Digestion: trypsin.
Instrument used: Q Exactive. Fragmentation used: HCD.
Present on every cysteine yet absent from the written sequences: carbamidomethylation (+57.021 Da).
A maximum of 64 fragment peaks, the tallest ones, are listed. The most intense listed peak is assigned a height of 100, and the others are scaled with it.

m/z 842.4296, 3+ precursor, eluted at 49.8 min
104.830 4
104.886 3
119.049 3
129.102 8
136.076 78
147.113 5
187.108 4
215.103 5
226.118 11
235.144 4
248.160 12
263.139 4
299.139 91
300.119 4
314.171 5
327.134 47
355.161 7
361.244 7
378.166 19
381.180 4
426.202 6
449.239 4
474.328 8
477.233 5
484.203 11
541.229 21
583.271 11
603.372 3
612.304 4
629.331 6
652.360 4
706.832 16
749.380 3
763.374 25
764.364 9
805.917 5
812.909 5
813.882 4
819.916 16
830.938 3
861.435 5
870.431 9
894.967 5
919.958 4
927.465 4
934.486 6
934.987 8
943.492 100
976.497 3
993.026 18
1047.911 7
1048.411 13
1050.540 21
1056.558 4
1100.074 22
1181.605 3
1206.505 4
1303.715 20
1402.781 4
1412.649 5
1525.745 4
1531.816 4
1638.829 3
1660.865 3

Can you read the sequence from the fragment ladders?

The uncharged mass of the precursor at m/z 842.4296 (3+) is 2524.267 Da.

y ladder, starting at 19.018 for water plus a proton, read from the C-terminus:
y1 147.113: +128.095 = K
y2 248.160: +101.047 = T
y3 361.244: +113.084 = L/I
y4 474.328: +113.084 = L/I
y5 603.372: +129.044 = E
y ion 1303.715: +700.343 = a stretch that the mass alone does not identify
y ion 1402.781: +99.066 = V
y ion 1531.816: +129.035 = E
y ion 1660.865: +129.049 = E
Difference between MH+ and the last y ion: 864.41 = a stretch that the mass alone does not identify

b series (read from the N-terminus; start 1.007, a proton):
b2 327.134: +326.127 = maybe Y + Y
b3 426.202: +99.068 = V
b4 541.229: +115.027 = D

From b 541.229, y 1660.865 and the neutral mass: 324.19 = a stretch that the mass alone does not identify

These singly charged ions give only part of the sequence: [326.127 Da]VD[324.19 Da]EEV[700.343 Da]ELLTK. L = Leu or Ile.

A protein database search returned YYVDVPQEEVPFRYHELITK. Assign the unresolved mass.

Gap 326.127 -> YY (326.127)
Gap 324.19 -> VPQ (324.180)
Gap 700.343 -> PFRYH (700.345)
Whole peptide: calculated 2524.264 Da, measured 2524.267.

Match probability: 99%
Fragment annotation: y1 (147.113), y2 (248.160), y3 (361.244), y4 (474.328), y5 (603.372), y10 (1303.715), y10 2+ (652.360), y11 (1402.781), y12 (1531.816), y13 (1660.865), y13 2+ (830.938), y14 2+ (894.967), y15 2+ (943.492), y16 2+ (993.026), y17 2+ (1050.540), y18 2+ (1100.074), y19 2+ (1181.605), b2 (327.134), b3 (426.202), b4 (541.229), y1-H2O (129.102), y15-H2O 2+ (934.486), y15-NH3 2+ (934.987), a2 (299.139), int VD-CO (187.108), int VD (215.103), int PQ (226.118), int YV-CO (235.144), int YV (263.139), int VDV (314.171), int PQE (355.161), int YVD (378.166), int YVDV (477.233), int PQEE (484.203), int PQEEV (583.271), immonium Y (136.076)